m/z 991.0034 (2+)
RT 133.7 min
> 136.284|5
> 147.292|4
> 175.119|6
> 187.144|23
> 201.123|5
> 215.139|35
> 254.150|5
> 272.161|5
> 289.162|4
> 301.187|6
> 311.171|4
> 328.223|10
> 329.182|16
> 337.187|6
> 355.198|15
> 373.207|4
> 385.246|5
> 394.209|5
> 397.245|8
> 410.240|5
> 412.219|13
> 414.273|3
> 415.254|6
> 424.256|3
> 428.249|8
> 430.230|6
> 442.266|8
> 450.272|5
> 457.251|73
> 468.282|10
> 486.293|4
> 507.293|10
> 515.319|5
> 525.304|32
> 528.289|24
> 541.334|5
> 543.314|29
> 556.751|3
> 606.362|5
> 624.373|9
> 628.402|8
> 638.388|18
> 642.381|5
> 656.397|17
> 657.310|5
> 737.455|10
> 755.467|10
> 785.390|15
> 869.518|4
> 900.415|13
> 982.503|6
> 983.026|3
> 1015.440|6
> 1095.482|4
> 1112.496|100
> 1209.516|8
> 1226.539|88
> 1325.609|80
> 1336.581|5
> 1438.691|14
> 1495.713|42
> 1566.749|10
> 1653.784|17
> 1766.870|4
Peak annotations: 175.119 [y1] | 187.144 [a2] | 201.123 [internal IS] | 215.139 [b2] | 254.150 [internal ISA-H2O] | 272.161 [internal ISA] | 289.162 [y2] | 311.171 [internal VNP] | 328.223 [b3] | 329.182 [internal ISAG] | 385.246 [internal IISA] | 397.245 [b4-H2O] | 415.254 [b4] | 424.256 [internal IVNP] | 457.251 [y4] | 468.282 [b5-H2O] | 486.293 [b5] | 515.319 [a6] | 525.304 [b6-H2O] | 528.289 [y5] | 543.314 [b6] | 556.751 [y10++] | 628.402 [a7] | 638.388 [b7-H2O] | 656.397 [b7] | 737.455 [b8-H2O] | 755.467 [b8] | 785.390 [y7] | 900.415 [y8] | 1015.440 [y9] | 1112.496 [y10] | 1209.516 [y11-NH3] | 1226.539 [y11] | 1325.609 [y12] | 1438.691 [y13] | 1495.713 [y14] | 1566.749 [y15] | 1653.784 [y16] | 1766.870 [y17]
Potential peptides: {"TIISAGIVNPDDQEAPANR": "firm"}
Modifications: none; Calculated monoisotopic mass: 1979.9912 Da; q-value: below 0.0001; Residues the ladder does not order: T1-I2, Q13-E14, P16-A17

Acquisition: Experimental condition: organism: Synechococcus; treatment: cyanophage infection. For digestion, trypsin was used. Fragmentation was carried out by HCD, with Q Exactive as the instrument.